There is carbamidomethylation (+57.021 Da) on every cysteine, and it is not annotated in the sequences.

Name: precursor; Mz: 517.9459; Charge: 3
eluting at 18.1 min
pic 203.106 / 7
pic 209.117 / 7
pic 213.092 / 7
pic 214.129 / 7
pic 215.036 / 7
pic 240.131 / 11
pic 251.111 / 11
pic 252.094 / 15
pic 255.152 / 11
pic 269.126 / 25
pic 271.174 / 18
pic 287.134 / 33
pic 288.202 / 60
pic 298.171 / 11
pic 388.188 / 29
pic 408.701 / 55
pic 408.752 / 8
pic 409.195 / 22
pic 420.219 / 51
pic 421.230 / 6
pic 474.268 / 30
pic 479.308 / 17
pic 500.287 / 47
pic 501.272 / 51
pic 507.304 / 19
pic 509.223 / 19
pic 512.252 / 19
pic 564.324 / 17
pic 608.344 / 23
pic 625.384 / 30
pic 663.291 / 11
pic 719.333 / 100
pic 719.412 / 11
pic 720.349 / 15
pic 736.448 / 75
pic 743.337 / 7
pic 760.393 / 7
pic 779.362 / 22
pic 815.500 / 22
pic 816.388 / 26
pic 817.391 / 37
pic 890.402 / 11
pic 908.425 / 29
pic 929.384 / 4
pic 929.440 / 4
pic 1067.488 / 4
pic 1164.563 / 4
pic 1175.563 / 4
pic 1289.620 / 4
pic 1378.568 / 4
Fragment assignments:
mz,ion
214.129,b2
408.701,y8++
420.219,y4
479.308,a5
500.287,b10-H2O++
507.304,b5
608.344,b6
719.333,y7
719.412,b7-NH3
736.448,b7
815.500,b8-H2O
816.388,y8
Likeliest peptide: RGPPVTKPPSDGTSR (prob. 0.90)
Mods: none
Molecular formula: C65H110N22O22
Share of listed intensity explained: 42%
From protein: SH3 domain-containing protein (GSONMT00067469001, A0A060W5M4)
Precursor neutral mass: 1550.816 Da
Order not shown by the fragments: R1-G2, P3-V5, P9-D11, G12-R15

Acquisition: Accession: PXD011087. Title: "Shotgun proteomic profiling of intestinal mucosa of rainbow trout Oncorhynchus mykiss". The sample under study is from Oncorhynchus mykiss. Conditions of this sample: material: posterior intestinal mucosa; treatment: mock exposure (sterile tryptic soya broth); time: 3 days post exposure; extract: FASP tryptic digest. Proteolysis was carried out with trypsin. The mass spectrometer used for acquisition was TripleTOF 5600.